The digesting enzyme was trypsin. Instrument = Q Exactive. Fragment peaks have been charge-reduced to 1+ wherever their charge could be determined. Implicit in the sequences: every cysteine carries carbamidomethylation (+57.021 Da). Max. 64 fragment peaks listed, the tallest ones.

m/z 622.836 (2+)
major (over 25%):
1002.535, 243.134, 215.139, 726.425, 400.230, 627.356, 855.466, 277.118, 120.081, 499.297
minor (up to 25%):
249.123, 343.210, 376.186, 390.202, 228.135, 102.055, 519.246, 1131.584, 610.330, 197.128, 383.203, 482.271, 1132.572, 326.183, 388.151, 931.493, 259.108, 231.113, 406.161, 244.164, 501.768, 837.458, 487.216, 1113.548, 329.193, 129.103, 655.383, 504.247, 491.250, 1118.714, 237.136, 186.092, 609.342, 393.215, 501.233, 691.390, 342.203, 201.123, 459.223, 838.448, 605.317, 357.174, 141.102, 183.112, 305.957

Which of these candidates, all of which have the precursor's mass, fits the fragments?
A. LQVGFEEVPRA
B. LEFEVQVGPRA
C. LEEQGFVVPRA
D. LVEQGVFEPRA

B, sequence LEFEVQVGPRA. Matches (b and y ions) = 2 for A, 12 for B, 5 for C and 3 for D.

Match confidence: almost certain
Fragment matches: y9 1002.535, b2 243.134, a2 215.139, y7 726.425, y4 400.230, y6 627.356, y8 855.466, int. EF 277.118, immonium F 120.081, y5 499.297, int. EF-CO 249.123, y3 343.210, int. FEV 376.186, b3 390.202, int. VQ 228.135, immonium E 102.055, b4 519.246, y10 1131.584, y6-NH3 610.330, y4-NH3 383.203, y5-NH3 482.271, y3-NH3 326.183, int. EFE-H2O 388.151, int. EF-H2O 259.108, int. EFE 406.161, y9(2+) 501.768, y8-H2O 837.458, int. FEVQ 504.247, a4 491.250, b4-H2O 501.233, y8-NH3 838.448, int. EVQ 357.174